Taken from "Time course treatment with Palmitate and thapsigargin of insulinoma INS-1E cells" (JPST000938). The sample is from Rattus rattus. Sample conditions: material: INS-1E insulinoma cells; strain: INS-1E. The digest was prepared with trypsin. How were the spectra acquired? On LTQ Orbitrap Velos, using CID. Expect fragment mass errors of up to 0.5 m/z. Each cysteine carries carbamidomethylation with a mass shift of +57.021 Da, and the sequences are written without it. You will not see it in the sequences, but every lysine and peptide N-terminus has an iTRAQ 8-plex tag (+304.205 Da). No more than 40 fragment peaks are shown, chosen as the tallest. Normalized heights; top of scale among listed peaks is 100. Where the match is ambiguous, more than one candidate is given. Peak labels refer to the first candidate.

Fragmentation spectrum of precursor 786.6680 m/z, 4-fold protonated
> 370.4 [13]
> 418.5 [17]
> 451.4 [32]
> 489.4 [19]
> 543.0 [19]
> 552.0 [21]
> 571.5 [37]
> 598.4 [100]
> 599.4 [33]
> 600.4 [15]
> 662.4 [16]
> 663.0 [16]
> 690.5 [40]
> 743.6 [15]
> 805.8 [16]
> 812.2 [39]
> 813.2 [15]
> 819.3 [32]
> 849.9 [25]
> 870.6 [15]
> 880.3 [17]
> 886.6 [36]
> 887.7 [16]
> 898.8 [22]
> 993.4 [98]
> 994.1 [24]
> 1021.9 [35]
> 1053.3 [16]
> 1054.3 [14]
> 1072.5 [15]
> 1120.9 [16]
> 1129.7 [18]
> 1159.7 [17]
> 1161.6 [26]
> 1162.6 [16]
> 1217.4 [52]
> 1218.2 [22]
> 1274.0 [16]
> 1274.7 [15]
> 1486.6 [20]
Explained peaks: {"418.5": "b(1)", "451.4": "y(1)", "489.4": "b(2)", "552.0": "b(9)++", "598.4": "y(2)", "599.4": "y(2) M+1", "662.4": "y(13)+++ or a(5)", "690.5": "b(5)", "880.3": "y(11)++", "886.6": "b(7)", "887.7": "b(7) M+1", "993.4": "y(13)++", "1021.9": "y(14)++", "1072.5": "y(15)++", "1129.7": "y(16)++", "1159.7": "b(10)", "1217.4": "b(20)++", "1274.0": "b(21)++"}
Sequence: LASGGPVDTGPEYQQEVDRELFK
Confidence in the match: 99%
Error: +1.0 ppm
Intensity explained: 57%
Cleavages seen: 11 of 22
Protein match: ATP synthase peripheral stalk subunit F6, mitochondrial (Atp5pf, P21571)
Protein positions: 55-77
Measured neutral mass: 3142.643 Da